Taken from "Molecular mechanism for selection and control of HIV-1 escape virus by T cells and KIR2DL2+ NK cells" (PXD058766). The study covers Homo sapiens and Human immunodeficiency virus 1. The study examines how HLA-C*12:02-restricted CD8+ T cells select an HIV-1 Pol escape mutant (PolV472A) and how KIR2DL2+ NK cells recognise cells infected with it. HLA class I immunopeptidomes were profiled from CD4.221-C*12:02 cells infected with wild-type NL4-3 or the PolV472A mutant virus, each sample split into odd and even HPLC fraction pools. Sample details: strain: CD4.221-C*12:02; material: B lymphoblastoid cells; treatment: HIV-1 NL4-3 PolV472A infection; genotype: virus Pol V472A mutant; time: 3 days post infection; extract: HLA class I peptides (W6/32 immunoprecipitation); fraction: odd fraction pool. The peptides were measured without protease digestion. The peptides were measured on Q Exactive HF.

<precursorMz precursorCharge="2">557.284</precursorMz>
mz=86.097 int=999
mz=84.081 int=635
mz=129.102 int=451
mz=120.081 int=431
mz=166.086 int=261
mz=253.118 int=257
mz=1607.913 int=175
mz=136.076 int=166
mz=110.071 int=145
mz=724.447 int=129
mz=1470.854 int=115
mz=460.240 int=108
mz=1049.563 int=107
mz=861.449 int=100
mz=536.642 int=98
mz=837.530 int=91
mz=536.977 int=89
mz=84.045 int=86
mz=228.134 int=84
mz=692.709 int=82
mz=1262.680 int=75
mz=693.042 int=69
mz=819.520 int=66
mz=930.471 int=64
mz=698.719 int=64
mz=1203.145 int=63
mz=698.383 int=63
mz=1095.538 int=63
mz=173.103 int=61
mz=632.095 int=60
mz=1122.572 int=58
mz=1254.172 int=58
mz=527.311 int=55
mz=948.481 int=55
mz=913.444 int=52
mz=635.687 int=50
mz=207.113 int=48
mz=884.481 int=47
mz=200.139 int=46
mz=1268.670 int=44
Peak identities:
- 166.086: y1 +F
- 253.118: y2 +S
- 861.449: b7
- 948.481: b8 +S
- 884.481: b8-CH4SO
- 930.471: b8-H2O
- 84.045: E-H2O immonium
- 84.081: K-NH3 immonium
- 86.097: L/I immonium
- 120.081: F immonium
Top candidate: KM[Oxidation]KLNETSF
Posterior probability: 0.80
Other contenders: KASVLSQM[Oxidation]SF (0.05)
The fragments do not clearly separate these candidates.
Neutral mass: 1112.553 Da